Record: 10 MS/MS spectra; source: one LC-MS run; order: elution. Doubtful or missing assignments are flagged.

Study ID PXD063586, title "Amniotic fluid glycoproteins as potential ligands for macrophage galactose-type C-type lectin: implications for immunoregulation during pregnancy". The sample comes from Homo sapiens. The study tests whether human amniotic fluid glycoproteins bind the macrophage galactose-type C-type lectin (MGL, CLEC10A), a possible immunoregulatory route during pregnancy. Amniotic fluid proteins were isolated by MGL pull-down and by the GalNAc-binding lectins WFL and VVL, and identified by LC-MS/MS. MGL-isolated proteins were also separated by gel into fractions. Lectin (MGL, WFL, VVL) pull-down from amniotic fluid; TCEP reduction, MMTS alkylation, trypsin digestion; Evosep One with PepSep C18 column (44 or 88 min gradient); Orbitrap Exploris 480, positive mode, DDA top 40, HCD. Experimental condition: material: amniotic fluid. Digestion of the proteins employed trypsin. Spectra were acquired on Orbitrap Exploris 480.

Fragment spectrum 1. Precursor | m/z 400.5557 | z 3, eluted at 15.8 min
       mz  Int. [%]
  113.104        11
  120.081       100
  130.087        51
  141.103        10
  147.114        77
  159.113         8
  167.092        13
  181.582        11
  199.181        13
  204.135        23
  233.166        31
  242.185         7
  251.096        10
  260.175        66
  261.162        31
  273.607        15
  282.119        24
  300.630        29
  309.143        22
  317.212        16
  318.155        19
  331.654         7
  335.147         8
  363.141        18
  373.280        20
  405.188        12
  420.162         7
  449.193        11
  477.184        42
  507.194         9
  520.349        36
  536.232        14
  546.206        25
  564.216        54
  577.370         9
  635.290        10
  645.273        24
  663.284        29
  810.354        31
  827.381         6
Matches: {"QGH(+57.02)NSVFLIK": "35%"}
Annotated peaks: 120.081 [immonium F], 130.087 [y1-NH3], 147.114 [y1], 181.582 [b3-H2O^2], 233.166 [internal FL-CO], 242.185 [y2-H2O], 261.162 [internal FL], 282.119 [b5-H2O^2], 331.654 [b6-H2O^2], 363.141 [b3-NH3], 373.280 [y3], 405.188 [b7-H2O^2], 477.184 [b4-NH3], 520.349 [y4], 564.216 [b5-NH3], 663.284 [b6-NH3], 810.354 [b7-NH3], 827.381 [b7]

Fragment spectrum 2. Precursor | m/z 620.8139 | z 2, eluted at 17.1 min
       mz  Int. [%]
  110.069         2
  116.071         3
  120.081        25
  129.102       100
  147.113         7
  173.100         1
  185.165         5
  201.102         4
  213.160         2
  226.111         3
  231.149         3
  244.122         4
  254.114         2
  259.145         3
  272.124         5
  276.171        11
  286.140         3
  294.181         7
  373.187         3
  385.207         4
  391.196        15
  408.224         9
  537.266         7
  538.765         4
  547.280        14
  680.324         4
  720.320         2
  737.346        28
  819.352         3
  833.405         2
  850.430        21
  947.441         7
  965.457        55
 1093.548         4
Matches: {"FKDLGE(+14.02)ENFK": "85%"}
Error: -0.2 ppm
Bonds covered: 9 of 9
Species: Homo sapiens
Annotated peaks: 120.081 [immonium F], 129.102 [y1-H2O], 147.113 [y1], 259.145 [b2-NH3], 276.171 [b2], 286.140 [internal DLG], 294.181 [y2], 373.187 [b3-H2O], 391.196 [b3], 408.224 [y3], 537.266 [y4], 547.280 [y9^2], 680.324 [y5], 720.320 [y6-NH3], 737.346 [y6], 833.405 [b7], 850.430 [y7], 947.441 [b8], 965.457 [y8], 1093.548 [y9]

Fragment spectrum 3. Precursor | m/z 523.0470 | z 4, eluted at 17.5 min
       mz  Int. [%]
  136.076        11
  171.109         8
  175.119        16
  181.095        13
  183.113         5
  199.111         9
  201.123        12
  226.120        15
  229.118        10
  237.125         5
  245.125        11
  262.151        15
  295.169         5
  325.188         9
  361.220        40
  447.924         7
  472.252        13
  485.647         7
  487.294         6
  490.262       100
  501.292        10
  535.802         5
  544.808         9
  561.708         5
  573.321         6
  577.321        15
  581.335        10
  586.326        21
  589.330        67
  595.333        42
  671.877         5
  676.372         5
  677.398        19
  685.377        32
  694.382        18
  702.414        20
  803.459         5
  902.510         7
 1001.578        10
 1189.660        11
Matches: {"(+57.02)-YTKKVPQVSTPTLVEVSR": "55%", "YTK(+57.02)KVPQVSTPTLVEVSR": "10%", "YTKK(+57.02)VPQVSTPTLVEVSR": "10%"}
Positional isomers that this scan does not fully resolve.
Annotated peaks under the best match: 136.076 [immonium Y], 175.119 [y1], 201.123 [internal VE-CO], 226.120 [internal PQ], 229.118 [internal VE], 237.125 [y4-NH3^2], 245.125 [y2-NH3], 262.151 [y2], 295.169 [y5^2], 325.188 [internal VPQ], 361.220 [y3], 472.252 [y4-H2O], 490.262 [y4], 501.292 [b8^2], 535.802 [b9-H2O^2], 544.808 [b9^2], 586.326 [b10-H2O^2], 589.330 [y5], 595.333 [b10^2], 677.398 [b5], 694.382 [b12^2], 702.414 [y6], 803.459 [y7], 902.510 [b7], 1001.578 [b8], 1189.660 [b10]

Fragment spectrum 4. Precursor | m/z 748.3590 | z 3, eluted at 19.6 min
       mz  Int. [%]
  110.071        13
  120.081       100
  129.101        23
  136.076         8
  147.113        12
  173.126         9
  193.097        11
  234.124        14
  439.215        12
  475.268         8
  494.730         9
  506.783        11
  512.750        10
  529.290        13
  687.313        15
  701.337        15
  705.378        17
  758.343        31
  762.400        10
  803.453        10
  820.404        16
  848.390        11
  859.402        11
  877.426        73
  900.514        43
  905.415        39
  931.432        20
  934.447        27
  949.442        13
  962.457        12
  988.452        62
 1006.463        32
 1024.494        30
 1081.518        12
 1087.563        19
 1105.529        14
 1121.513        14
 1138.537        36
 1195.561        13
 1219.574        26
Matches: {"LYH(+57.02)SEAFTVNFGDTEEAKK": "45%", "(+57.02)-LYHSEAFTVNFGDTEEAKK": "20%", "LYHSE(+57.02)AFTVNFGDTEEAKK": "10%"}
Positional isomers that this scan does not fully resolve.
Annotated peaks under the best match: 110.071 [immonium H], 120.081 [immonium F], 129.101 [y1-H2O], 136.076 [immonium Y], 147.113 [y1], 439.215 [y8^2], 494.730 [b8-H2O^2], 512.750 [y9^2], 687.313 [b5], 705.378 [y6], 758.343 [b6], 820.404 [y7], 877.426 [y8], 905.415 [b7], 988.452 [b8-H2O], 1006.463 [b8], 1024.494 [y9], 1105.529 [b9], 1121.513 [y10-NH3], 1138.537 [y10], 1219.574 [b10]

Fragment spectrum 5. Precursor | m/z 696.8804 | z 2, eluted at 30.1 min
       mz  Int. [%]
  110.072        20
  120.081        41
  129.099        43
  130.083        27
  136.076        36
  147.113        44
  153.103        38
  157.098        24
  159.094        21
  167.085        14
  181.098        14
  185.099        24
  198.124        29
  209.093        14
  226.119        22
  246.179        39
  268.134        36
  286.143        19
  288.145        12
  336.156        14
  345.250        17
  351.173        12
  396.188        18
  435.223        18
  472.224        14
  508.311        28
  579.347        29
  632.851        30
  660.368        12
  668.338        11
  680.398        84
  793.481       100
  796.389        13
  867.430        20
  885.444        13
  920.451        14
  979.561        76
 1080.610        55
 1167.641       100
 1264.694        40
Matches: {"(+57.02)-APSTWLTAYVVK": "80%"}
Annotated peaks: 136.076 [immonium Y], 147.113 [y1], 159.094 [immonium W], 198.124 [a2], 226.119 [b2], 246.179 [y2], 336.156 [internal TAY], 345.250 [y3], 396.188 [b4-H2O], 435.223 [internal TAYV], 508.311 [y4], 579.347 [y5], 632.851 [y11^2], 680.398 [y6], 793.481 [y7], 867.430 [b8-H2O], 885.444 [b8], 979.561 [y8], 1080.610 [y9], 1167.641 [y10], 1264.694 [y11]

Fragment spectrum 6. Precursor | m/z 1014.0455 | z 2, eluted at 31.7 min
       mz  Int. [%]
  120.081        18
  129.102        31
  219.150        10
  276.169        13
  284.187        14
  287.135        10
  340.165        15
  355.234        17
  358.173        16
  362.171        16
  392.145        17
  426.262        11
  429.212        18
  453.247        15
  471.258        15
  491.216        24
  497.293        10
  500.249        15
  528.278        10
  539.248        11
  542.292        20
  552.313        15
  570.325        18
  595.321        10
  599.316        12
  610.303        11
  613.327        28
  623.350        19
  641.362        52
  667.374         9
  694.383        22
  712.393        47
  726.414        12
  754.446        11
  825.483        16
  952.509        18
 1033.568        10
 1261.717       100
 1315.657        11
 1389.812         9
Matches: {"VFDEFKPLVE(-18.01)EPQNLIK": "20%", "VFDEFKPLVEE(-18.01)PQNLIK": "20%"}
Positional isomers that this scan does not fully resolve.
Annotated peaks under the best match: 120.081 [immonium F], 129.102 [y1-H2O], 219.150 [a2], 340.165 [internal PQN], 362.171 [b3], 392.145 [internal FDE], 453.247 [internal PQNL], 491.216 [b4], 952.509 [y8], 1033.568 [y9-H2O], 1261.717 [y11], 1315.657 [b11], 1389.812 [y12]

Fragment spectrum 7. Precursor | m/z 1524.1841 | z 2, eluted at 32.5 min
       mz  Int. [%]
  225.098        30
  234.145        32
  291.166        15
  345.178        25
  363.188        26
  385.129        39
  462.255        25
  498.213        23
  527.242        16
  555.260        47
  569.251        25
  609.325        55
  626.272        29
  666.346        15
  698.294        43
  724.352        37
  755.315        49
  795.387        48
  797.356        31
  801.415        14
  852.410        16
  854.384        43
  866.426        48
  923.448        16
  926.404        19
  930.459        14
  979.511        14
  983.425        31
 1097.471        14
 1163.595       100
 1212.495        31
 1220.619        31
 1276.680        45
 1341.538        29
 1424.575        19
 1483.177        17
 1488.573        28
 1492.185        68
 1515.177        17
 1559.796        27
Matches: {"SHC(+57.02)IAE(+57.02)VENDEM(+15.99)PADLPSLAADFVESK": "50%", "SHC(+57.02)IAEVE(+57.02)NDEM(+15.99)PADLPSLAADFVESK": "20%"}
Positional isomers that this scan does not fully resolve.
Annotated peaks under the best match: 225.098 [b2], 234.145 [y2], 345.178 [y3-H2O], 363.188 [y3], 385.129 [b3], 462.255 [y4], 498.213 [b4], 569.251 [b5], 609.325 [y5], 724.352 [y6], 755.315 [b6], 795.387 [y7], 854.384 [b7], 866.426 [y8], 979.511 [y9], 983.425 [b8], 1097.471 [b9], 1163.595 [y11], 1212.495 [b10], 1276.680 [y12], 1341.538 [b11], 1424.575 [b12-CH4SO], 1488.573 [b12], 1492.185 [p-CH4SO^2], 1515.177 [p-H2O^2], 1559.796 [y15]

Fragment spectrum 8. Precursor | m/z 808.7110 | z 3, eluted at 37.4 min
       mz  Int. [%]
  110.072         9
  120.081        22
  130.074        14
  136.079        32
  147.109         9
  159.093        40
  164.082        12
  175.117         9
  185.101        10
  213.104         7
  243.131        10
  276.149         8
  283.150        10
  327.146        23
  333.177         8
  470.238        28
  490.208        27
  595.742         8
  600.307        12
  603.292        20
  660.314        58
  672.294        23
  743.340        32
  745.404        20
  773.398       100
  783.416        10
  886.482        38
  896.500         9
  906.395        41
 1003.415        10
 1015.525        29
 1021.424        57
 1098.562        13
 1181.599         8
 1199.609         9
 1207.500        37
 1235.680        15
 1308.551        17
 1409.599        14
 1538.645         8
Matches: {"(+26.02)-HYYIGIIETTWDYASDHGEK": "85%"}
Error: +1.7 ppm
Bonds covered: 15 of 19
Species: Homo sapiens
Annotated peaks: 110.072 [immonium H], 159.093 [immonium W], 164.082 [b1], 327.146 [b2], 333.177 [y3], 470.238 [y4], 490.208 [b3], 595.742 [y10-NH3^2], 600.307 [b10-H2O^2], 603.292 [b4], 660.314 [b5], 672.294 [y6], 745.404 [a6], 773.398 [b6], 886.482 [b7], 906.395 [y8], 1003.415 [y9-H2O], 1015.525 [b8], 1021.424 [y9], 1098.562 [b9-H2O], 1199.609 [b10-H2O], 1207.500 [y10], 1308.551 [y11], 1409.599 [y12], 1538.645 [y13]

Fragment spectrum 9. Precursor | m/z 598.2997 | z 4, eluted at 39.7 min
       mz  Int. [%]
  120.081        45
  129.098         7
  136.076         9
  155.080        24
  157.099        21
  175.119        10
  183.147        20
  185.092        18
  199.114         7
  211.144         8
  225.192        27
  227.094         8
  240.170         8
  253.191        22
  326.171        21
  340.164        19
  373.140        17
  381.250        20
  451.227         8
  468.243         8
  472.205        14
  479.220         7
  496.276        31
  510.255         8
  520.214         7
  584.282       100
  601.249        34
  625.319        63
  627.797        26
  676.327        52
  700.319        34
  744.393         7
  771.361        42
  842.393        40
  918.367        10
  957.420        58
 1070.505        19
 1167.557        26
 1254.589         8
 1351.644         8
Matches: {"(+26.02)-LLQDEFPGIPSPLDAAVEC(+57.02)HR": "90%"}
Error: -1.6 ppm
Bonds covered: 15 of 20
Species: Homo sapiens
Annotated peaks: 120.081 [immonium F], 155.080 [internal PG], 157.099 [internal PS-CO], 175.119 [y1], 183.147 [internal IP-CO], 185.092 [internal PS], 211.144 [internal IP], 253.191 [b2], 326.171 [internal PLD], 381.250 [b3], 468.243 [internal PLDAA], 472.205 [y3], 496.276 [b4], 510.255 [internal PSPLD], 584.282 [y10^2], 601.249 [y4], 625.319 [b5], 627.797 [y11^2], 676.327 [y12^2], 700.319 [y5], 771.361 [y6], 842.393 [y7], 957.420 [y8], 1070.505 [y9], 1167.557 [y10], 1254.589 [y11], 1351.644 [y12]

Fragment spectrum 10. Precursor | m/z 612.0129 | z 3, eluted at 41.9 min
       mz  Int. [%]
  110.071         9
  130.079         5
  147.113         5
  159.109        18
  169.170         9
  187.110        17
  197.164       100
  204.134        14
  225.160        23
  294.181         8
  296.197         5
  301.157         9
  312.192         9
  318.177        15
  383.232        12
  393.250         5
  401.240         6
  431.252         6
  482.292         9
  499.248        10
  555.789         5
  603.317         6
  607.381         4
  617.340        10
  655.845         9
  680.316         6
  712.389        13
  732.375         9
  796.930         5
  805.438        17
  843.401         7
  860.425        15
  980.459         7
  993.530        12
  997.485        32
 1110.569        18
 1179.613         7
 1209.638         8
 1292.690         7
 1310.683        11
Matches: {"(+26.02)-VVSVLTVLHQDWLNGK": "80%"}
Annotated peaks: 110.071 [immonium H], 147.113 [y1], 187.110 [y2-NH3], 197.164 [a2], 204.134 [y2], 225.160 [b2], 294.181 [b3-H2O], 312.192 [b3], 318.177 [y3], 393.250 [b4-H2O], 401.240 [internal SVLT], 499.248 [y8^2], 555.789 [y9^2], 607.381 [b6-H2O], 617.340 [y5], 655.845 [y11^2], 712.389 [y12^2], 796.930 [y14-NH3^2], 805.438 [y14^2], 843.401 [y7-NH3], 860.425 [y7], 980.459 [y8-NH3], 997.485 [y8], 1110.569 [y9], 1209.638 [y10], 1310.683 [y11]